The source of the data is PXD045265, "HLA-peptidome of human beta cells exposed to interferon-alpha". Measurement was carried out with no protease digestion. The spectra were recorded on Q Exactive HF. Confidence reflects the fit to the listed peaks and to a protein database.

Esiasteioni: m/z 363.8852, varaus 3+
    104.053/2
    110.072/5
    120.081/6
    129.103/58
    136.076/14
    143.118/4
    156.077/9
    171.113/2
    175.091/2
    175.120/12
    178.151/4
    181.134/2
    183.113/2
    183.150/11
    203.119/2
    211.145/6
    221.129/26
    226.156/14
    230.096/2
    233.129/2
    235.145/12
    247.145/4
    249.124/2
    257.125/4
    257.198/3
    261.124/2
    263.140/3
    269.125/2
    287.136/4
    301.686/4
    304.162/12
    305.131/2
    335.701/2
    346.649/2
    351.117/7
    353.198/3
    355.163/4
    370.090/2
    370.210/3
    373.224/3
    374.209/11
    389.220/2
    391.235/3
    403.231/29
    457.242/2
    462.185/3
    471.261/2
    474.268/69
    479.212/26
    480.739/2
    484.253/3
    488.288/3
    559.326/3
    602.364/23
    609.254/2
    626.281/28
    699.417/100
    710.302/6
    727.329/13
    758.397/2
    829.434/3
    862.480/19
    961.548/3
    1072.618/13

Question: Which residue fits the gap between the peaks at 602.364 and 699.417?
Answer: The difference is 97.053, which corresponds to proline (P), residue mass 97.053.

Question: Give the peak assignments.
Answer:
m/z 699.417: y6
m/z 474.268: y4
m/z 403.231: y3
m/z 602.364: y5
m/z 862.480: y7
m/z 226.156: internal PK
m/z 136.076: Imm-Y
m/z 304.162: y2
m/z 175.120: y1
m/z 235.145: internal VY-CO
m/z 374.209: b3-NH3
m/z 211.145: b2-NH3
m/z 287.136: y2-NH3
m/z 301.686: y5++
m/z 143.118: internal AV-CO
m/z 391.235: b3
m/z 961.548: y8
m/z 373.224: b3-H2O
m/z 488.288: b4
m/z 263.140: internal VY
m/z 389.220: internal YPK
m/z 233.129: internal YP-CO
m/z 261.124: internal YP
m/z 171.113: internal AV
m/z 335.701: b6-NH3++
m/z 471.261: b4-NH3
m/z 457.242: y4-NH3

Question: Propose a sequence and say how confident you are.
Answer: KVYPKAVER, 0.99

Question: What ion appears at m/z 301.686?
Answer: m/z 301.686 represents y5++, namely the last 5 residues (KAVER), charge 2+.

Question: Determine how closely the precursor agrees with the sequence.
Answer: With a calculated m/z of 363.8854, the error comes to -0.4 ppm.

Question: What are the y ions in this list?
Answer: y1, y2, y3, y4, y5, y6, y7 and y8.